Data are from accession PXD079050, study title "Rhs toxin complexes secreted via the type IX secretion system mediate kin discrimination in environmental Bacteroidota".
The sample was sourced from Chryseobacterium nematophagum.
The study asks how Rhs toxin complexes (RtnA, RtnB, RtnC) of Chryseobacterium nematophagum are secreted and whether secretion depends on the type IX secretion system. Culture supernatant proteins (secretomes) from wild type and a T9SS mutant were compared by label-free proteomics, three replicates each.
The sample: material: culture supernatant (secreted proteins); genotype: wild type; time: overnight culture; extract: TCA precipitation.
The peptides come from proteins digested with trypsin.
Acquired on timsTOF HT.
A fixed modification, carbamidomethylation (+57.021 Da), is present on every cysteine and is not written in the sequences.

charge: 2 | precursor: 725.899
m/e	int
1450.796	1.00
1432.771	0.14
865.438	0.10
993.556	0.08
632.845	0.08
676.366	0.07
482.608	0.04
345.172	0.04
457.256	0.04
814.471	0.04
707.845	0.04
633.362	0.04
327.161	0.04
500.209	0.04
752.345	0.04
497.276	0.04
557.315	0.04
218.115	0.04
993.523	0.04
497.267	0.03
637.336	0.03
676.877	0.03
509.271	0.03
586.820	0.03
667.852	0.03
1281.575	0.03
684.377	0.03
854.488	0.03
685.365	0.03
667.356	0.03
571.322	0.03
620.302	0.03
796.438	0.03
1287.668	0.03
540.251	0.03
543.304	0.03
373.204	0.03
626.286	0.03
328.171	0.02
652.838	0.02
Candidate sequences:
1) VSGTLKLDQAQYK (99%)
Mods: none; Bonds covered: 10 of 12; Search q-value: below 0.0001; Protein match: ATP synthase subunit alpha (atpA, A0A3M7L6V7); Measured neutral mass: 1449.783 Da; Residues whose order the peaks leave open: G3-T4, A10-Q11
Fragment ions: 327.161 b4-H2O, 345.172 b4, 497.276 y8^2, 509.271 y4, 571.322 b11^2, 620.302 y5-NH3, 632.845 y11^2, 637.336 y5, 652.838 b12^2, 667.356 y12-H2O^2, 667.852 y12-NH3^2, 676.366 y12^2, 752.345 y6, 814.471 b8, 865.438 y7, 993.523 y8, 1287.668 b12-NH3, 1450.796 prec